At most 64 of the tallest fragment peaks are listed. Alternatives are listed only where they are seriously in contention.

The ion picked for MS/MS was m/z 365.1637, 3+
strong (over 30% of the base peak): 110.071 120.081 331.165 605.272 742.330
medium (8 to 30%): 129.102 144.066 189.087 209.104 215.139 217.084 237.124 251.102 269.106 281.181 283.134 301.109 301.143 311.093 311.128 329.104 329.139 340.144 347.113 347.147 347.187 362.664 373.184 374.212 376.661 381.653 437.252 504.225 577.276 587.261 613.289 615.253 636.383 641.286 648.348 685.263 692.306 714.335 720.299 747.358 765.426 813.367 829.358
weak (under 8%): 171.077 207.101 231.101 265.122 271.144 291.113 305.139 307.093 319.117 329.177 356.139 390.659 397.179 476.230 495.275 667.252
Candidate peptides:
1) DTRESMHAF - probable, 85%
Modifications: none
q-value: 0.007
Source protein: E3 ubiquitin-protein ligase HERC2 (HERC2, O95714)
Protein's organism: Homo sapiens
Order not fixed by the main ion series: D1-T2, E4-M6, A8-F9
Annotated peaks:
- y2, 237.124
- b2, 217.084
- b3, 373.184
- b6, 720.299
- a2, 189.087
- a6, 692.306
- int MHA, 340.144
- int SMH, 356.139
- int RESM, 504.225
- immonium H, 110.071
- immonium F, 120.081

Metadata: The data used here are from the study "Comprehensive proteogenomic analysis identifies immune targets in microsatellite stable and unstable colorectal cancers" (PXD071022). This one is from Homo sapiens. Sample details: material: primary tumor tissue (large intestine); clinical group: colorectal adenocarcinoma; extract: HLA class I peptides (W6/32 immunoprecipitation). No protease was used to prepare these peptides. The measurements were made on Orbitrap Ascend.